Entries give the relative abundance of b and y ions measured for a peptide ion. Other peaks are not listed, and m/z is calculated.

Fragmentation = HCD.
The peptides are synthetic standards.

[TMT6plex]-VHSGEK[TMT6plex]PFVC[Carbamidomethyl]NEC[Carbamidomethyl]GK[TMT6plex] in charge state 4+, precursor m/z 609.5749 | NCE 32
233.652; I=3 "b2(2+)"
277.168; I=3 "b3(2+)"
297.168; I=10 "y3(2+)"
329.239; I=7 "b1"
366.222; I=24 "b6(3+)"
370.200; I=10 "b5(2+)"
376.276; I=33 "y1"
398.573; I=12 "b7(3+)"
433.297; I=91 "y2"
447.596; I=48 "b8(3+)"
466.298; I=10 "b2"
480.619; I=31 "b9(3+)"
498.726; I=3 "y6(2+)"
533.962; I=9 "b10(3+)"
548.829; I=100 "b6(2+)"
571.976; I=17 "b11(3+)"
593.328; I=93 "y3"
597.356; I=5 "b7(2+)"
614.991; I=33 "b12(3+)"
670.890; I=31 "b8(2+)"
720.424; I=78 "b9(2+)"
722.370; I=17 "y4"
739.394; I=14 "b5"
800.440; I=17 "b10(2+)"
836.413; I=33 "y5"
857.461; I=22 "b11(2+)"
921.982; I=16 "b12(2+)"
996.444; I=7 "y6"

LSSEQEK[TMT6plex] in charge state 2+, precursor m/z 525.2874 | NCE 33
201.123; I=22 "b2"
376.276; I=80 "y1"
417.198; I=6 "b4"
425.229; I=13 "y5(2+)"
468.745; I=7 "y6(2+)"
505.318; I=100 "y2"
633.377; I=79 "y3"
762.419; I=16 "y4"
849.452; I=38 "y5"
936.484; I=15 "y6"

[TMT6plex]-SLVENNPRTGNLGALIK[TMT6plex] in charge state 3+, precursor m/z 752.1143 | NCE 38
317.202; I=45 "b1"
376.276; I=100 "y1"
430.286; I=41 "b2"
489.360; I=40 "y2"
529.355; I=38 "b3"
570.322; I=19 "b8(2+)"
602.444; I=26 "y3"
620.846; I=3 "b9(2+)"
658.397; I=38 "b4"
673.481; I=16 "y4"
684.930; I=36 "y11(2+)"
706.378; I=12 "b11(2+)"
730.502; I=42 "y5"
741.951; I=11 "y12(2+)"
762.920; I=6 "b12(2+)"
772.440; I=24 "b5"
791.431; I=13 "b13(2+)"
798.973; I=34 "y13(2+)"
826.950; I=29 "b14(2+)"
843.586; I=9 "y6"
863.494; I=20 "y14(2+)"
883.492; I=33 "b15(2+)"
886.483; I=37 "b6"
913.028; I=16 "y15(2+)"
940.034; I=18 "b16(2+)"
957.629; I=4 "y7"
969.570; I=18 "y16(2+)"
1014.651; I=11 "y8"
1115.699; I=11 "y9"

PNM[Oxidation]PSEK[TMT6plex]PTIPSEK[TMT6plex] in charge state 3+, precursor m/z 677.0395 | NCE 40
212.103; I=61 "b2"
345.205; I=6 "y4(2+)"
359.138; I=16 "b3"
376.276; I=22 "y1"
505.318; I=11 "y2"
515.265; I=2 "b7(2+)"
592.350; I=21 "y3"
679.426; I=8 "y8(2+)"
689.403; I=100 "y4"
743.948; I=3 "y9(2+)"
787.464; I=5 "y10(2+)"
802.487; I=6 "y5"
835.990; I=18 "y11(2+)"
903.535; I=3 "y6"
966.529; I=2 "y13(2+)"
1000.588; I=21 "y7"